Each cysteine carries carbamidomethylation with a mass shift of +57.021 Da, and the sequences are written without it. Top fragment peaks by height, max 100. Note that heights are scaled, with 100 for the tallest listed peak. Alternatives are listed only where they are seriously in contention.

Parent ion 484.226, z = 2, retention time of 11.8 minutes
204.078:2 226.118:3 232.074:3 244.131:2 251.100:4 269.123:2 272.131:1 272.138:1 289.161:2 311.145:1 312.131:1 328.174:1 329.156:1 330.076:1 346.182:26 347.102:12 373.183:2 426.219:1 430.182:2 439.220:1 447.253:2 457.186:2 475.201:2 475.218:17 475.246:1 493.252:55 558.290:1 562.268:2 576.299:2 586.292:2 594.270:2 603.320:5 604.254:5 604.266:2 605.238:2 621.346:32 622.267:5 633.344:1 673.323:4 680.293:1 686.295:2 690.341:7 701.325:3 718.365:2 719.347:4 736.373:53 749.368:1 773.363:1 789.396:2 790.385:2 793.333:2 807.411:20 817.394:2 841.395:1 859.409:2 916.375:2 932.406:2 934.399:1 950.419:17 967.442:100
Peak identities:
- 289.161: y2
- 346.182: y3
- 493.252: y4
- 621.346: y5
- 736.373: y6
- 807.411: y7
- 232.074: b2
- 347.102: b3
- 475.201: b4
- 622.267: b5
- 793.333: b7
- 272.138: y2-NH3
- 328.174: y3-H2O
- 329.156: y3-NH3
- 718.365: y6-H2O
- 719.347: y6-NH3
- 789.396: y7-H2O
- 790.385: y7-NH3
- 457.186: b4-H2O
- 604.254: b5-H2O
- 605.238: b5-NH3
- 204.078: a2
- 594.270: a5
- 475.218: prec-H2O++
- 967.442: prec
- 244.131: DK internal
Rank 1: CADKFGNR (very high, 99%)
Formula: C39H62N14O13S; Monoisotopic mass: 966.4341 Da; Intensity explained: 81%; Backbone bonds with an ion: 7 of 7; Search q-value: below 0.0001; Observed mass: 966.437 Da

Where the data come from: The sample was obtained from Caulobacter vibrioides NA1000. Recorded for this sample: strain: NA1000; material: whole cells. Enzyme: trypsin. These spectra were measured on timsTOF Pro.